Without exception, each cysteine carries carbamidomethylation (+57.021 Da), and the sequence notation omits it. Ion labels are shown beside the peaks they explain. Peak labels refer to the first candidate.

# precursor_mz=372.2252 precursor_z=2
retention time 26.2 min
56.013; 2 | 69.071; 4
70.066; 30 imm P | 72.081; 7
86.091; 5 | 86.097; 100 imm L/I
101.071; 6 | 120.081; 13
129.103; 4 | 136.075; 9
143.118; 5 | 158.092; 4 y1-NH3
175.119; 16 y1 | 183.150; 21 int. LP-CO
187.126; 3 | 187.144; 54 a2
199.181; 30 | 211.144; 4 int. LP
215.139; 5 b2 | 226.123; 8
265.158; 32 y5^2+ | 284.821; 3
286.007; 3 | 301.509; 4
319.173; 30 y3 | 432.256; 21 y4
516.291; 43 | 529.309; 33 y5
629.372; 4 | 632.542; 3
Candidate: TLPISGR [95%]
Mods: none | Formula: C32H58N10O10 | Mass error: +2.8 ppm | Intensity explained: 69% | Backbone bonds with an ion: 4 of 6 | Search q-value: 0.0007 | Protein: Xaa-Pro aminopeptidase (OGH68_18235, A0ABY6IHQ5) | Protein positions: 316-322 | Neutral mass: 742.436 Da | Residues whose order the peaks leave open: T1-L2, S5-G6

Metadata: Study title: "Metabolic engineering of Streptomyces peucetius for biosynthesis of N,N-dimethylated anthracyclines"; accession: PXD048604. The sample was prepared from Streptomyces peucetius subsp. caesius. Proteins were proteolysed with trypsin. Tandem mass spectra were obtained on Q Exactive HF by means of HCD fragmentation.